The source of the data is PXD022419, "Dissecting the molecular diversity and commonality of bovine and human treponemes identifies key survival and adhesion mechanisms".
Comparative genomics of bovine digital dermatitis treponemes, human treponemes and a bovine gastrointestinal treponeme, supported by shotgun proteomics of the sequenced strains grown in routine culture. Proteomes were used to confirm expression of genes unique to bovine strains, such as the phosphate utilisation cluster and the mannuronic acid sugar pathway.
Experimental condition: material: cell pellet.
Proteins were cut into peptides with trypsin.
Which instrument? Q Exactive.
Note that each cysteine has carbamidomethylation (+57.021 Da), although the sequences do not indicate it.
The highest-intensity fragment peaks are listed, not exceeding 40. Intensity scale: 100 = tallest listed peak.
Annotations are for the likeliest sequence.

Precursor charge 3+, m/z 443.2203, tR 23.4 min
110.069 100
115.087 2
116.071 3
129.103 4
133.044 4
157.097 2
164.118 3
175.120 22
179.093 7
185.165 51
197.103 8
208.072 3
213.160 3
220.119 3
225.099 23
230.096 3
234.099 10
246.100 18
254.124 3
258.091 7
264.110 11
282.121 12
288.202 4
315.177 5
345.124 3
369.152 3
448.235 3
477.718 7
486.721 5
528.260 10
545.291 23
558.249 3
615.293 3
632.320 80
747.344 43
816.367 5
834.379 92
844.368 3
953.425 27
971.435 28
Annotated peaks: 175.120 = y(1), 288.202 = y(2), 448.235 = y(3), 545.291 = y(4), 632.320 = y(5), 747.344 = y(6), 834.379 = y(7), 971.435 = y(8), 558.249 = y(10) 2+, 213.160 = b(2), 528.260 = y(4)-NH3, 615.293 = y(5)-NH3, 816.367 = y(7)-H2O, 953.425 = y(8)-H2O, 185.165 = a(2), 129.103 = int(VG-CO), 157.097 = int(VG), 197.103 = int(SH-CO), 225.099 = int(SH), 230.096 = int(PC-CO), 258.091 = int(PC), 264.110 = int(GSH-H2O), 282.121 = int(GSH), 345.124 = int(SPC), 369.152 = int(GSHS), 110.069 = imm(H), 133.044 = imm(C(cam))
Possible identities:
1. LVGSHSDSPCLR	firm, 99%
Mods: only the fixed ones
Calculated mass: 1326.6350 Da
Precursor mass error: +3.0 ppm
Intensity explained: 89%
Bond coverage: 9 of 11
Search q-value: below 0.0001
Residues whose order the peaks leave open: L1-V2, G3-S4